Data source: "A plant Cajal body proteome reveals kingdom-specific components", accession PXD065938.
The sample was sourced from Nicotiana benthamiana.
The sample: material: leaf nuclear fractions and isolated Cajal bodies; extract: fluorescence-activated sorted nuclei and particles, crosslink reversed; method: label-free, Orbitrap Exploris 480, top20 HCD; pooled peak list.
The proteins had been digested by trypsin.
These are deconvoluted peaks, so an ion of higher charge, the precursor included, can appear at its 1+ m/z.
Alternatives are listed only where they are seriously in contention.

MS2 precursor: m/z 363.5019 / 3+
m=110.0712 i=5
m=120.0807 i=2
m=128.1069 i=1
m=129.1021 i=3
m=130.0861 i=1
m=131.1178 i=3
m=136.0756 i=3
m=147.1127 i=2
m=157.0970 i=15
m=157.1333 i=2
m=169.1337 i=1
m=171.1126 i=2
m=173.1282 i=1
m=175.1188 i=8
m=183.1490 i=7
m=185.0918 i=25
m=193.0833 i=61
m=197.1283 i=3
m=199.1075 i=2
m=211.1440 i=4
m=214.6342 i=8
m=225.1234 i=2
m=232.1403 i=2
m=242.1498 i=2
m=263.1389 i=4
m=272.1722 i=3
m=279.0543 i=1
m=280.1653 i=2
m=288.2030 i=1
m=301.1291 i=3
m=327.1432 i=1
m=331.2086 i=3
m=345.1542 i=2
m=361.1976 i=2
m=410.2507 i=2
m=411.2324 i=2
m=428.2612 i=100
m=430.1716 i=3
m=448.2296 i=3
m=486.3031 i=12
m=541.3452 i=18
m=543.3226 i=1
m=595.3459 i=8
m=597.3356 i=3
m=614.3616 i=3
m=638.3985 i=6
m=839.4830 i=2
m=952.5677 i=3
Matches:
1) YHEPNSWR 0.90
Modified residues: none
Chemical formula: C49H65N15O14
Calculated mass: 1087.4835 Da
Intensity explained: 8%
Cleavages seen: 5 of 7
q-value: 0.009
Peak annotations:
m=110.0712 i=5 imm H
m=120.0807 i=2 ?
m=128.1069 i=1 ?
m=129.1021 i=3 ?
m=130.0861 i=1 ?
m=131.1178 i=3 ?
m=136.0756 i=3 imm Y
m=147.1127 i=2 ?
m=157.0970 i=15 ?
m=157.1333 i=2 ?
m=169.1337 i=1 ?
m=171.1126 i=2 ?
m=173.1282 i=1 ?
m=175.1188 i=8 y1
m=183.1490 i=7 ?
m=185.0918 i=25 ?
m=193.0833 i=61 ?
m=197.1283 i=3 ?
m=199.1075 i=2 ?
m=211.1440 i=4 ?
m=214.6342 i=8 ?
m=225.1234 i=2 ?
m=232.1403 i=2 ?
m=242.1498 i=2 ?
m=263.1389 i=4 ?
m=272.1722 i=3 ?
m=279.0543 i=1 ?
m=280.1653 i=2 ?
m=288.2030 i=1 ?
m=301.1291 i=3 b2
m=327.1432 i=1 ?
m=331.2086 i=3 ?
m=345.1542 i=2 ?
m=361.1976 i=2 y2
m=410.2507 i=2 ?
m=411.2324 i=2 ?
m=428.2612 i=100 ?
m=430.1716 i=3 b3
m=448.2296 i=3 y3
m=486.3031 i=12 ?
m=541.3452 i=18 ?
m=543.3226 i=1 ?
m=595.3459 i=8 ?
m=597.3356 i=3 ?
m=614.3616 i=3 ?
m=638.3985 i=6 ?
m=839.4830 i=2 ?
m=952.5677 i=3 ?